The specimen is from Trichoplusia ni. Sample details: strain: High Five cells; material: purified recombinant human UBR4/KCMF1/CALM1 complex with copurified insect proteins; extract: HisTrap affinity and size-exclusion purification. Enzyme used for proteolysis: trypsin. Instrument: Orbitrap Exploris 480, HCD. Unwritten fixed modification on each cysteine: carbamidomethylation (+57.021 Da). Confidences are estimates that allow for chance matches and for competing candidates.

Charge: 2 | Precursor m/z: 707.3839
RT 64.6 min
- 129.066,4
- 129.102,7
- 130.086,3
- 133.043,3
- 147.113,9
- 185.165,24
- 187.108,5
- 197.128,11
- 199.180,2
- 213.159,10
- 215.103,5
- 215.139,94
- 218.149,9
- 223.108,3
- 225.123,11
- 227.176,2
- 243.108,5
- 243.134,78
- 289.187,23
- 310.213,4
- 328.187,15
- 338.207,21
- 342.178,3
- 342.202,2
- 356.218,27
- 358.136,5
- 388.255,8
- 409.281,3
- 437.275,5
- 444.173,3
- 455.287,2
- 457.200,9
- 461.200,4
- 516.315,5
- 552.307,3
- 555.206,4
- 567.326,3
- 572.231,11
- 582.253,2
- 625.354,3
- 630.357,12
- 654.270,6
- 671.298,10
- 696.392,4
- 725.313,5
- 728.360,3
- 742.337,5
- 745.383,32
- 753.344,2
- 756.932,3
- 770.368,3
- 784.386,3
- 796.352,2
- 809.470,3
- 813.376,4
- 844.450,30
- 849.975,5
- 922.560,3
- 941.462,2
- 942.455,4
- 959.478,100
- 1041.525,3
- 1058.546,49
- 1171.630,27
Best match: EILVDVDNQVAAK
How sure: very high, 99%
Not ruled out: none found
Calculated mass: 1412.7511 Da | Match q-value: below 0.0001 | From protein: Rho guanine nucleotide exchange factor 28 (LOC113495890, A0A7E5VQY6) | Taxon: Trichoplusia ni
Fragment matches:
  129.102 y1-H2O
  130.086 y1-NH3
  147.113 y1
  185.165 internal LV-CO
  187.108 internal VD-CO
  199.180 internal IL-CO
  213.159 internal LV
  215.103 internal VD
  215.139 a2
  218.149 y2
  225.123 b2-H2O
  227.176 internal IL
  243.108 internal NQ
  243.134 b2
  289.187 y3
  328.187 internal LVD
  338.207 b3-H2O
  342.178 internal NQV
  356.218 b3
  358.136 internal DNQ
  388.255 y4
  437.275 b4-H2O
  444.173 internal DVDN
  455.287 b4
  457.200 internal VDNQ
  516.315 y5
  552.307 b5-H2O
  630.357 y6
  728.360 y7-NH3
  745.383 y7
  844.450 y8
  941.462 y9-H2O
  942.455 y9-NH3
  959.478 y9
  1041.525 y10-NH3
  1058.546 y10
  1171.630 y11